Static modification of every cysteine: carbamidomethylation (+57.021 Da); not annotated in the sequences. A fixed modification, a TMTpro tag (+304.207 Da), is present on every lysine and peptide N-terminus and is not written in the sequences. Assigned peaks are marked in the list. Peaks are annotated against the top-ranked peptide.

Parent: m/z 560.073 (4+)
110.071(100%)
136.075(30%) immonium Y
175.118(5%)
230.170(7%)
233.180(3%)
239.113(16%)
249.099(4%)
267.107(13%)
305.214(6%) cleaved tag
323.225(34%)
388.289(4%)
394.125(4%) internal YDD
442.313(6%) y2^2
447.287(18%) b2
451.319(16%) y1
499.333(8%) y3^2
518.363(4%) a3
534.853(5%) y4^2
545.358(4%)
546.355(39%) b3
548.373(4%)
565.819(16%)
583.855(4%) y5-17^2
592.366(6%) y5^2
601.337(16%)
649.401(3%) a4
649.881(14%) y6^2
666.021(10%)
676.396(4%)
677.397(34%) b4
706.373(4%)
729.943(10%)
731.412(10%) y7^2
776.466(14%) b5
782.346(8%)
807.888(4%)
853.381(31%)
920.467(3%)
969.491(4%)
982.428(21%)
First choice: AAVMVYDDANKK 99%
Elemental formula: C81[13C]21H168N18[15N]6O28S | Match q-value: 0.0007 | Organism: Homo sapiens | Order taken from the database: A1-A2

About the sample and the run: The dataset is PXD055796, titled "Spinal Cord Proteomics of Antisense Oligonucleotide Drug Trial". Sample from Homo sapiens. The sample: run type: fraction series; material: spinal cord tissue; extract: high-pH reversed-phase peptide fraction; fraction: 05. The proteins underwent trypsin digestion. Which instrument and fragmentation? Orbitrap Astral and HCD.